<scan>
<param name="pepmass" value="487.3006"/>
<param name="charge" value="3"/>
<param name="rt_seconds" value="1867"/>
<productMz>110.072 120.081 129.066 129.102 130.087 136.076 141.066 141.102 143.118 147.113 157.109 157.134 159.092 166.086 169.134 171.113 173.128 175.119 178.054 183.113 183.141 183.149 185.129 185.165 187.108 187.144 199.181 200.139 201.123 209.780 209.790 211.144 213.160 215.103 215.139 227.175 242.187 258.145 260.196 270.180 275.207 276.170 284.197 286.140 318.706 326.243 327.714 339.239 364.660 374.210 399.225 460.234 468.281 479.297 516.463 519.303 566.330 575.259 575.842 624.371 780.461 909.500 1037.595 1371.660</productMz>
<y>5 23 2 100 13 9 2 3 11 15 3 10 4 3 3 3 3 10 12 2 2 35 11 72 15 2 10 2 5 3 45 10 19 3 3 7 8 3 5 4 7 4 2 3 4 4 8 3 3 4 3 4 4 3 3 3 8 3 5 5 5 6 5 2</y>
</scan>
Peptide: LVPLKETISGFKK (confidence 0.99)
Mods: none | Share of listed intensity explained: 50% | Cleavages seen: 9 of 12 | Order not shown by the fragments: L1-V2, T7-I8, G10-F11
Peak labels: 120.081 imm. F, 129.102 y1-18, 130.087 y1-17, 147.113 y1, 185.165 a2, 213.160 b2, 258.145 int(ISG), 275.207 y2, 339.239 int(PLK), 468.281 int(PLKE), 479.297 y4, 519.303 y9^2+, 566.330 y5, 575.842 y10^2+, 624.371 y11^2+, 780.461 y7, 909.500 y8, 1037.595 y9

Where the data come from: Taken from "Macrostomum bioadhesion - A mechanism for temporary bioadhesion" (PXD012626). The sample comes from Macrostomum lignano. The sample: strain: DV1. Protein digestion was performed with trypsin. For these measurements the instrument was Q Exactive and fragmentation was done by HCD.